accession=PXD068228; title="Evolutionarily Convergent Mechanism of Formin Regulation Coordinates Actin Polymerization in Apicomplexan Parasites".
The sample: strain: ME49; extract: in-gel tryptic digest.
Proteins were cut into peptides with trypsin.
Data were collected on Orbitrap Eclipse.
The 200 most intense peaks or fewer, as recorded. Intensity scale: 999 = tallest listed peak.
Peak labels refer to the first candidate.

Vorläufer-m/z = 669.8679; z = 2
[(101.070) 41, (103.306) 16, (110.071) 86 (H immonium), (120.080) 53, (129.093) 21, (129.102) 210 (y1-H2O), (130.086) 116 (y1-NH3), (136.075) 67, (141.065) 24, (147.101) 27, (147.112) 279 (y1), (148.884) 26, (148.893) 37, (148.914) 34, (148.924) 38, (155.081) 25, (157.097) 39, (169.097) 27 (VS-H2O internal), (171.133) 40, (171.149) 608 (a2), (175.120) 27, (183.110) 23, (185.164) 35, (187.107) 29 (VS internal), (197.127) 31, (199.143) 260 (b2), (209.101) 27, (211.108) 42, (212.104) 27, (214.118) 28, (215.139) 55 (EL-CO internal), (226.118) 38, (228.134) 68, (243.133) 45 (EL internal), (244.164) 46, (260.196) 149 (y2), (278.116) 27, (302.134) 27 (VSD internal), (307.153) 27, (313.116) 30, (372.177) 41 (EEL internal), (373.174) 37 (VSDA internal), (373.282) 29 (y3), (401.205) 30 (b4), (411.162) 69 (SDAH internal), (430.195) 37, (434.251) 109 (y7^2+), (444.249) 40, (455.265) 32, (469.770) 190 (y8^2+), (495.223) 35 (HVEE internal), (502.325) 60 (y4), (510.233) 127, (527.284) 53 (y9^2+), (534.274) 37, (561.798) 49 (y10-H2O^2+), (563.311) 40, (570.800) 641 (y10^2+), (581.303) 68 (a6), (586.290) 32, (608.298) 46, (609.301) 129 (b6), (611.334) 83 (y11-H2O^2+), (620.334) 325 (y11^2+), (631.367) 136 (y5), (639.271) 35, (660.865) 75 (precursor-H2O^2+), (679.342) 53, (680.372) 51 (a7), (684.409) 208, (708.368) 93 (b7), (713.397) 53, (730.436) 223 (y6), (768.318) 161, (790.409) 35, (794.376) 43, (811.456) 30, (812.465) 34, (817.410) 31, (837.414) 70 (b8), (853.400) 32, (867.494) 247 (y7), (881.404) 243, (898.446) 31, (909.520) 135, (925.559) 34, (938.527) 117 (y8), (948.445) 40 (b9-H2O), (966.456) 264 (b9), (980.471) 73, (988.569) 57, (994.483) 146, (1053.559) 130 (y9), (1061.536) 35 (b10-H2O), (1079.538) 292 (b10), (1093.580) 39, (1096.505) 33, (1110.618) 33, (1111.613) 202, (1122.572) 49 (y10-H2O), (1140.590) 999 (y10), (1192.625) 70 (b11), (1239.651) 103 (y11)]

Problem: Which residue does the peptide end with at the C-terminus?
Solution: K = lysine.

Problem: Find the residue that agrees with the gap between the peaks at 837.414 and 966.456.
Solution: Measured gap 129.042 versus residue mass 129.043: a match to glutamate (E).

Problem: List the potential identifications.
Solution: VVSDAHVEELLK, very strong, 99%

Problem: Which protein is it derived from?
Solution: Anonymous antigen-1, putative (TGME49_312630, S8ERI9), residues 1871 to 1882.

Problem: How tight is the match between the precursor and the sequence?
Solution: The theoretical m/z is 669.8668, which gives an error of +1.6 ppm.